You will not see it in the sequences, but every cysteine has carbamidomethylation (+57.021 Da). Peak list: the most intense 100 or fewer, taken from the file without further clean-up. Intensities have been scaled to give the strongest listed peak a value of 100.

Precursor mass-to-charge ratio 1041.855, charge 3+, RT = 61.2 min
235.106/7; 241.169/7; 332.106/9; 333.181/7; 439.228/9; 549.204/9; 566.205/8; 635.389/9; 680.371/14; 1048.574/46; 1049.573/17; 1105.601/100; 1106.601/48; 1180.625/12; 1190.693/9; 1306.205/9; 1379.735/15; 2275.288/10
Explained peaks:
439.228 → y3 +TYR
680.371 → y6 +AGL
1048.574 → y10
1105.601 → y11 +G
332.106 → b3 +DSE
566.205 → b5 +FS
235.106 → int. FS
1049.573 → y10 isotope
1106.601 → y11 isotope
Call: DSEFSPGLEGVVAGESAISSVGPASLAGLTYR
Probability correct: 0.60
Not ruled out: another sequence or form - 0.40

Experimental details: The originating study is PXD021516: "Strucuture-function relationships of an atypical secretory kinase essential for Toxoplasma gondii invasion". Organism: Toxoplasma gondii GT1. Protein cleavage by trypsin. Acquisition instrument: Q Exactive Plus.